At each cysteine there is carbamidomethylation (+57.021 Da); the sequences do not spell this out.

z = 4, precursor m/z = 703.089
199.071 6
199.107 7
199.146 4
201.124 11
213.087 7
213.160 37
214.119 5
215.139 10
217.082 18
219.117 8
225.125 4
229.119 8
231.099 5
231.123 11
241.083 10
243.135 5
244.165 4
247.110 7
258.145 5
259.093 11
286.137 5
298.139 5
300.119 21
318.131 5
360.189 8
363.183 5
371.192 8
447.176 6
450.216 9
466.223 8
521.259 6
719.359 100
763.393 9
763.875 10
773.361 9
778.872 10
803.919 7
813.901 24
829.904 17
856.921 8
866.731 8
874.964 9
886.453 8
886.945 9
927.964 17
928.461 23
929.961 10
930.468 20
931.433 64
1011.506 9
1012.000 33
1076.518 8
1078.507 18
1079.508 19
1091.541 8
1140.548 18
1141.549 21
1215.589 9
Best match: VLTSEEEYSLLSDKHFPDPTASSEK
Posterior probability: 0.99
Runners-up: none found
Modifications: none
Calculated monoisotopic mass: 2808.3341 Da
Precursor neutral mass: 2808.327 Da
Residues the ladder does not order: V1-L2, T3-E5, S12-H15, P17-D18, P19-T20, S23-K25
Assignments: y3+ at 363.183, y4+ at 450.216, y5+ at 521.259, y7+ at 719.359, y9+ at 931.433, y9++ at 466.223, y10+ at 1078.507, y14++ at 773.361, y15++ at 829.904, y16++ at 886.453, y17++ at 929.961, y18++ at 1011.506, y20++ at 1140.548, b2+ at 213.160, y2-H2O+ at 258.145, b22-NH3++ at 1215.589, int. SE-H2O at 199.071, int. PT at 199.107, int. SL at 201.124, int. PD at 213.087, int. LT at 215.139, int. SE at 217.082, int. EE-CO at 231.099, int. EE-H2O at 241.083, int. EE at 259.093, int. TSE-H2O at 300.119, int. TSE at 318.131, int. TSEE at 447.176, y17++ 13C at 930.468, y10+ 13C at 1079.508

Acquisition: The sample analysed here came from Mus musculus. Experimental condition: strain: GAN-KP gastric cancer cells; material: extracellular vesicles from conditioned medium. Proteolytic enzyme: trypsin. Source instrument: Q Exactive.